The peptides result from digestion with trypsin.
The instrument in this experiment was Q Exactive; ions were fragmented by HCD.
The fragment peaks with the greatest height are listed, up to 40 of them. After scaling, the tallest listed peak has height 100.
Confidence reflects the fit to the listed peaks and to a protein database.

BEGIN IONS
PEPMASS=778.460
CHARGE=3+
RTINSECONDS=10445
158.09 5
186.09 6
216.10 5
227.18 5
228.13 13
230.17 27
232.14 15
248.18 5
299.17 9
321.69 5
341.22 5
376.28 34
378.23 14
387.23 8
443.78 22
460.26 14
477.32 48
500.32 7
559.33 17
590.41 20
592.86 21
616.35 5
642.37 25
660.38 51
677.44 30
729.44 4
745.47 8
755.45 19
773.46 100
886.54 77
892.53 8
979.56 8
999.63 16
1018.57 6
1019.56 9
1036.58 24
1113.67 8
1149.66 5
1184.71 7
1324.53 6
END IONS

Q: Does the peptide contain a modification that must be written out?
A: Yes, the peptide carries a TMT 6/10/11-plex tag on the N-terminus and a TMT 6/10/11-plex tag on K18.

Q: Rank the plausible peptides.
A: (+229.16)-TEVTIIINALGSNTSLTK(+229.16) [very strong, 99%]

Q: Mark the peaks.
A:
- 376.28: y1
- 477.32: y2
- 590.41: y3
- 677.44: y4
- 892.53: y6
- 979.56: y7
- 1036.58: y8
- 1149.66: y9
- 460.26: b2
- 559.33: b3
- 660.38: b4
- 773.46: b5
- 886.54: b6
- 999.63: b7
- 1113.67: b8
- 1184.71: b9
- 1018.57: y8-H2O
- 1019.56: y8-NH3
- 642.37: b4-H2O
- 755.45: b5-H2O
- 745.47: a5
- 158.09: internal NA-CO
- 186.09: internal NA
- 216.10: internal NT
- 227.18: internal II
- 228.13: internal IN
- 299.17: internal INA
- 341.22: internal IIN
- 230.17: cleaved tag

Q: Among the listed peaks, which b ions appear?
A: b2, b3, b4, b5, b6, b7, b8 and b9.

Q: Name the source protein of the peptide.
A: F-actin-uncapping protein LRRC16A (CARMIL1, Q5VZK9), residues 558 to 575.

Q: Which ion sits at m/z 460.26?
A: The annotation at m/z 460.26 is b2, which stands for the first 2 residues (TE), charge 1+.

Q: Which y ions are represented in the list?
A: y1, y2, y3, y4, y6, y7, y8 and y9.